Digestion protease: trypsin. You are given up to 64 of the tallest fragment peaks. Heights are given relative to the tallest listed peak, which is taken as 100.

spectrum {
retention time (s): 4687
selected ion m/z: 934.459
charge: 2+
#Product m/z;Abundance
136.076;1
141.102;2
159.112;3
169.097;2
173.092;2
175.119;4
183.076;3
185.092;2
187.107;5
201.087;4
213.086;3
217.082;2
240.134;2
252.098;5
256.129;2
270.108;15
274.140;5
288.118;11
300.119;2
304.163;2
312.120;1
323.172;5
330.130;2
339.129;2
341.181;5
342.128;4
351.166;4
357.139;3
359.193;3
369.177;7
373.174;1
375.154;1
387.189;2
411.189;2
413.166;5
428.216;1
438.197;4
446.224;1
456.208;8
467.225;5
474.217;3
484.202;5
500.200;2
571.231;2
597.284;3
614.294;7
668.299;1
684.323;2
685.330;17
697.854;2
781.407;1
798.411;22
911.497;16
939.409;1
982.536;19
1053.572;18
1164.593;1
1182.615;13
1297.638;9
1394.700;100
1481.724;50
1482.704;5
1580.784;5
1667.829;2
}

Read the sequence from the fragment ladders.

Precursor m/z = 934.459, charge = 2+, neutral mass = 1866.903 Da.

y ladder from the C-terminus, baseline water + proton = 19.018:
y1 175.119: +156.101 = R
y2 304.163: +129.044 = E
y3 467.225: +163.062 = Y
y4 614.294: +147.069 = F
y5 685.330: +71.036 = A
y6 798.411: +113.081 = L/I
y7 911.497: +113.086 = L/I
y8 982.536: +71.039 = A
y9 1053.572: +71.036 = A
y10 1182.615: +129.043 = E
y11 1297.638: +115.023 = D
y12 1394.700: +97.062 = P
y13 1481.724: +87.024 = S
y14 1580.784: +99.060 = V
y15 1667.829: +87.045 = S
Gap from the last y ion to MH+: 200.08 = a gap that fits A + E (order open)

b series from the N-terminal end, starting value H+ (1.007):
b2 201.087: +200.080 = a gap that fits A + E (order open)
b3 288.118: +87.031 = S
b4 387.189: +99.071 = V
b5 474.217: +87.028 = S

From these steps alone: [200.080]SVSPDEAALLAFYER. L is written for L/I.

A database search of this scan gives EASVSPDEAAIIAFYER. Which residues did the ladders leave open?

EA weighs 200.080, for the gap of 200.080.
The whole peptide comes to 1866.900 Da, against 1866.903 measured.

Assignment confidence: 0.99
Peak labels: 136.076: immonium Y, 159.112: SV-CO internal, 169.097: SV-H2O internal, 173.092: a2, 175.119: y1, 183.076: b2-H2O, 185.092: SP internal, 187.107: SV internal, 201.087: b2, 213.086: PD internal, 256.129: SVS-H2O internal, 270.108: b3-H2O, 274.140: SVS internal, 288.118: b3, 300.119: SPD internal, 304.163: y2, 342.128: PDE internal, 359.193: a4, 369.177: b4-H2O, 387.189: b4, 413.166: PDEA internal, 446.224: a5, 456.208: b5-H2O, 467.225: y3, 474.217: b5, 484.202: PDEAA internal, 597.284: PDEAAI internal, 614.294: y4, 685.330: y5, 697.854: y12++, 798.411: y6, 911.497: y7, 939.409: b10-H2O, 982.536: y8, 1053.572: y9, 1164.593: y10-H2O, 1182.615: y10, 1297.638: y11, 1394.700: y12, 1481.724: y13, 1580.784: y14, 1667.829: y15